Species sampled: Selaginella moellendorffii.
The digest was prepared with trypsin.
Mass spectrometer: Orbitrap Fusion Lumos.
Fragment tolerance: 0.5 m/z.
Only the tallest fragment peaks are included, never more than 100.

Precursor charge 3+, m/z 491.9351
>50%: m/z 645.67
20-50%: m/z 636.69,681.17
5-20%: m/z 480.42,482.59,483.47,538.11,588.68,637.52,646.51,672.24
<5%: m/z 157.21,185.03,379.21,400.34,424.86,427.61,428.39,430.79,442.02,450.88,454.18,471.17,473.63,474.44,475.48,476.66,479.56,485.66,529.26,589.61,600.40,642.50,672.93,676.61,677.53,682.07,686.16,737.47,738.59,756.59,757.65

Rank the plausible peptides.
1. LANTEEVLEATKR, probability 0.99

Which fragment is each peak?
- 185.03: b_2
- 473.63: y_8++
- 538.11: y_9++
- 588.68: y_10++
- 636.69: y_11-H2O++ or y_11-NH3++
- 645.67: y_11++
- 681.17: y_12++

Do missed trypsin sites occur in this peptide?
1 missed, following K12.

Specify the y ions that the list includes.
y8, y9, y10, y11 and y12.

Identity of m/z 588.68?
At m/z 588.68: y_10++, corresponding to the last 10 residues (TEEVLEATKR), charge 2+.